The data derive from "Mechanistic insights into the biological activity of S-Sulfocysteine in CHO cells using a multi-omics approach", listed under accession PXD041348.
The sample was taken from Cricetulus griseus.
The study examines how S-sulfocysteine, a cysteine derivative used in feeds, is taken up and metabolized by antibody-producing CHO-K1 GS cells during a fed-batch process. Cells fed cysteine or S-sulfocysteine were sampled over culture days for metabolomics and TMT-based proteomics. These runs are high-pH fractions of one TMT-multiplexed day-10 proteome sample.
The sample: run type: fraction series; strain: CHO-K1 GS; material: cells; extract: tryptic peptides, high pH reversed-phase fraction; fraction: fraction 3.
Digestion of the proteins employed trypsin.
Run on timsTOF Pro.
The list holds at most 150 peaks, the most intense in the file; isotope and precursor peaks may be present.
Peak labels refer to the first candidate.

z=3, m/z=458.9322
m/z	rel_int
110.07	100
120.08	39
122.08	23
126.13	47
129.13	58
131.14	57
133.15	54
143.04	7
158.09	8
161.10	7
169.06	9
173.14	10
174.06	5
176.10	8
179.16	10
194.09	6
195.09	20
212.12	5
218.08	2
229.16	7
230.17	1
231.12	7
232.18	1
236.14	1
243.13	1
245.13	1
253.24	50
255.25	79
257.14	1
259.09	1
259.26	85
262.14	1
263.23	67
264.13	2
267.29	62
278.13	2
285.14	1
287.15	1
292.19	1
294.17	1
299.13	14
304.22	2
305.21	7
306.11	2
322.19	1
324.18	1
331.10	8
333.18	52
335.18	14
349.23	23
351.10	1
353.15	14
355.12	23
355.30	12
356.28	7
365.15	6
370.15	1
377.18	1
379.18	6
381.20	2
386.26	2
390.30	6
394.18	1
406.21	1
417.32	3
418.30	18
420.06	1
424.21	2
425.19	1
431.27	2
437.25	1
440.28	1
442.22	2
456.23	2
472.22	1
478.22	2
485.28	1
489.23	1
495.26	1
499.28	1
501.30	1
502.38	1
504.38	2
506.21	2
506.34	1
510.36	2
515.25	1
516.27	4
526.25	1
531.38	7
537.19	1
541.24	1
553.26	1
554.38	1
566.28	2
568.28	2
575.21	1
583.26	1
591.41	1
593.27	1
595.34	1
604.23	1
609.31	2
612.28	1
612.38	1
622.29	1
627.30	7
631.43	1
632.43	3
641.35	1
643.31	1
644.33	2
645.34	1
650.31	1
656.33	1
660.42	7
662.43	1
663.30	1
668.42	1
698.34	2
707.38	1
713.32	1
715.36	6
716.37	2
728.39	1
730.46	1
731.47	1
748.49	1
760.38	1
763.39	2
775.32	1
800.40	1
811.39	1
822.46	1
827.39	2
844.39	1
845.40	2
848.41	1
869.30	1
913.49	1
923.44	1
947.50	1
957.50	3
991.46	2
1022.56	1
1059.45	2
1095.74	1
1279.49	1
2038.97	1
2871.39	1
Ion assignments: 322.19 is y2 +FR; 516.27 is y4 +GH; 644.33 is y5 +Q; 715.36 is y6 +A; 844.39 is y7 +E; 957.50 is y8 +L; 418.30 is b1 +[+304.2071]-L; 531.38 is b2 +L; 660.42 is b3 +E; 731.47 is b4 +A; 158.09 is y1-NH3; 442.22 is y3-NH3; 627.30 is y5-NH3; 698.34 is y6-NH3; 827.39 is y7-NH3; 390.30 is a1; 632.43 is a3; 110.07 is H immonium; 120.08 is F immonium; 126.13 is tag reporter; 129.13 is tag reporter; 131.14 is tag reporter; 133.15 is tag reporter; 645.34 is y5 iso1; 716.37 is y6 iso1
Putative peptide: [+304.2071]-LLEAQGHFR, probability 0.99
Modified residues: a TMTpro tag on the N-terminus
Formula: C56[13C]7H100N16[15N]2O16
Monoisotopic mass: 1373.7740 Da
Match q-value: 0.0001
Stretches of unproven order: G6-H7, F8-R9